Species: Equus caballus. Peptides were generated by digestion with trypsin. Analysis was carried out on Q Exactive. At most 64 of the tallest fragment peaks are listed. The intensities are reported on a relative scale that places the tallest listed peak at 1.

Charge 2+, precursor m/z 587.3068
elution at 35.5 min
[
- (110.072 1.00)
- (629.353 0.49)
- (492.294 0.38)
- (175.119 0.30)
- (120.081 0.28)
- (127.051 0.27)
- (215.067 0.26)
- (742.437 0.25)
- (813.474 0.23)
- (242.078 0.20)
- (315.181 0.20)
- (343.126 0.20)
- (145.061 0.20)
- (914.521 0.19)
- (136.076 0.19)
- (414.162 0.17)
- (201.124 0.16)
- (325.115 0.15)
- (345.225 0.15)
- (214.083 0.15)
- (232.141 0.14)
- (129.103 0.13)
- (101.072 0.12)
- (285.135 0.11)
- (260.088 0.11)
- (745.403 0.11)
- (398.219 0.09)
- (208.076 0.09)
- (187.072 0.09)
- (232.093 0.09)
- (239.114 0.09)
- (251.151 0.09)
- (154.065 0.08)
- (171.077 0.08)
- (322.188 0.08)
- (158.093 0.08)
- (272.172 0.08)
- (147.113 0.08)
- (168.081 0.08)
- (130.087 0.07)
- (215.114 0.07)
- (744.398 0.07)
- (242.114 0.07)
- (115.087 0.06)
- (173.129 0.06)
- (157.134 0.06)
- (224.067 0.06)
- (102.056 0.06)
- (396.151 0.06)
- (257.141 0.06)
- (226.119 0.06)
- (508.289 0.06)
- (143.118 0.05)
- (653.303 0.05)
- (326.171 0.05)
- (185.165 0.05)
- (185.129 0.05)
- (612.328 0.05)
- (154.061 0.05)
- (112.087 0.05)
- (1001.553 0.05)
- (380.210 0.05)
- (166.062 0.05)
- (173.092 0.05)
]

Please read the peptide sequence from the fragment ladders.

Taking the precursor at m/z 587.3068 with its charge of 2+, we get a neutral mass of 1172.599 Da.

Starting from water plus a proton (19.018), the y series reads from the C-terminus:
y1 175.119: +156.101 = R
y2 232.141: +57.022 = G
y3 345.225: +113.084 = L/I
y4 492.294: +147.069 = F
y5 629.353: +137.059 = H
y6 742.437: +113.084 = L/I
y7 813.474: +71.037 = A
y8 914.521: +101.047 = T
y9 1001.553: +87.032 = S
From the last y ion to the intact peptide (MH+): 172.05 = D with the terminal +57.02

The spectrum is assigned to (cam)-DSTALHFLGR, calculated mass 1172.594 Da. The masses do not tell L from I, so that choice is not read from the ladders.

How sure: probable, 85%
Matched peaks: imm H 110.072, imm R-NH3 112.087, imm F 120.081, a1 145.061, internal AL-CO 157.134, y1-NH3 158.093, internal TA 173.092, y1 175.119, internal AL 185.129, y2-NH3 215.114, a2 232.093, y2 232.141, b2-H2O 242.078, internal LH 251.151, internal HF-CO 257.141, b2 260.088, internal HF 285.135, y5 2+ 315.181, internal ALH 322.188, b3-H2O 343.126, y3 345.225, internal LHF 398.219, b4-H2O 414.162, y4 492.294, y5-NH3 612.328, y5 629.353, y6 742.437, y7 813.474, y8 914.521, y9 1001.553